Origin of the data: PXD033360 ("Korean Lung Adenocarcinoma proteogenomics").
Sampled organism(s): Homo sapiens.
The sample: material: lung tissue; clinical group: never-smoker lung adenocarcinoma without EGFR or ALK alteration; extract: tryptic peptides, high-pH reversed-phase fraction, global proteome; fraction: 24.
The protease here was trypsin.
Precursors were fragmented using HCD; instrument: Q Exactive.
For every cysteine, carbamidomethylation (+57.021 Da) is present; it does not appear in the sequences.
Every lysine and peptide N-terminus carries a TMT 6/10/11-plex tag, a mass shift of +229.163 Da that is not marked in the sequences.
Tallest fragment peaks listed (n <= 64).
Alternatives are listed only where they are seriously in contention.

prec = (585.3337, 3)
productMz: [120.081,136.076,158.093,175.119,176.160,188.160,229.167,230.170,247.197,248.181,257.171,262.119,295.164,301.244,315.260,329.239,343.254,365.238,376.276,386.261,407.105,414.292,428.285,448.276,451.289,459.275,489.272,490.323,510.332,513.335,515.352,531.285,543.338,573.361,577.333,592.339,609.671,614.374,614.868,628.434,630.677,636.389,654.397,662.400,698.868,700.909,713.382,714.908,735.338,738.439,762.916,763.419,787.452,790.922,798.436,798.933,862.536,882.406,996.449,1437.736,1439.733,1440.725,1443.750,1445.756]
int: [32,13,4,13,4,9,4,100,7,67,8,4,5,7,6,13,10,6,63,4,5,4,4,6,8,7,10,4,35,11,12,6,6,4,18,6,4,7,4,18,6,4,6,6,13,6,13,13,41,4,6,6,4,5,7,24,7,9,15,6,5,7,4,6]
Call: VCMDFNIIRK
Conf.: confident, 99%
Modified residues: only the fixed ones
Chemical formula: C72[13C]8H134N18[15N]2O19S2
Calculated monoisotopic mass: 1752.9785 Da
Precursor error: +0.5 ppm
Matched intensity: 48%
Neutral mass: 1752.979 Da
Annotation:
* 230.170 = cleaved tag
* 376.276 = y1+
* 735.338 = b4+
* 510.332 = y6++
* 120.081 = Imm-F
* 628.434 = y3-NH3+
* 996.449 = b6+
* 713.382 = y9++
* 329.239 = b1+
* 515.352 = y2-NH3+
* 489.272 = b2+
* 882.406 = b5+
* 301.244 = a1+
* 407.105 = internal-CMD
* 428.285 = y5-NH3++